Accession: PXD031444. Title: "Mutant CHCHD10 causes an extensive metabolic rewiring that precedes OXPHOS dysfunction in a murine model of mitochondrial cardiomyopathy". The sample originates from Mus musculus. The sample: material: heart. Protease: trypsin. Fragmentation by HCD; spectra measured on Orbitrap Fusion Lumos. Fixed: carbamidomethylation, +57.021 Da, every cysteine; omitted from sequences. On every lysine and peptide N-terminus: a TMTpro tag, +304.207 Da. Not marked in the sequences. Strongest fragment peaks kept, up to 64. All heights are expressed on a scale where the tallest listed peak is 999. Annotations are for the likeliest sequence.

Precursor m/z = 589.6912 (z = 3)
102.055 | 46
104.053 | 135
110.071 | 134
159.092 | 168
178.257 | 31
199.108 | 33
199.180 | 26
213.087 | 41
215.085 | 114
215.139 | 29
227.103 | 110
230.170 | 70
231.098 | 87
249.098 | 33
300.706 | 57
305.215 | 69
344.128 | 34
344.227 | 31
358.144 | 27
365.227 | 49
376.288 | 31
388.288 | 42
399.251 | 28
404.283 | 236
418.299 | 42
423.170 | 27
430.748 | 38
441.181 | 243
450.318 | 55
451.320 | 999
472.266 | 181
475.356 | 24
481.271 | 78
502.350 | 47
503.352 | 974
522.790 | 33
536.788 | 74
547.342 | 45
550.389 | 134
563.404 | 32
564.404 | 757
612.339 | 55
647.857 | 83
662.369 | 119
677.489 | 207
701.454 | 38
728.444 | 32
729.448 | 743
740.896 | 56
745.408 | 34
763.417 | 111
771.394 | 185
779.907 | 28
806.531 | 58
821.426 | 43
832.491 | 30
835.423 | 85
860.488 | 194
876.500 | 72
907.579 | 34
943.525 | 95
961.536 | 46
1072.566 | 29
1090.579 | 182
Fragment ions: 451.320 is y1 | 503.352 is b2 | 564.404 is y2 | 729.448 is b4 | 404.283 is b1 | 677.489 is y3 | 860.488 is b5 | 1090.579 is b7 | 104.053 is Imm-M | 227.103 is int. PE | 943.525 is b6-H2O | 231.098 is int. TE | 305.215 is cleaved tag | 806.531 is y4 | 961.536 is b6 | 102.055 is Imm-E | 213.087 is int. TE-H2O | 701.454 is a4 | 907.579 is y5 | 199.108 is int. PE-CO | 376.288 is a1 | 832.491 is a5 | 1072.566 is b7-H2O | 358.144 is int. PEM | 475.356 is a2
Match: VVPEMTEILK
Conf.: very strong, 99%
Modified residues: only the fixed ones
Monoisotopic mass: 1766.0509 Da
Error: +0.5 ppm
Bonds covered: 8 of 9
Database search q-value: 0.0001
From protein: Electron transfer flavoprotein subunit alpha, mitochondrial (Etfa, Q99LC5)
Protein positions: 322-331
Species: Mus musculus
Measured neutral mass: 1766.052 Da
Order not shown by the fragments: P3-E4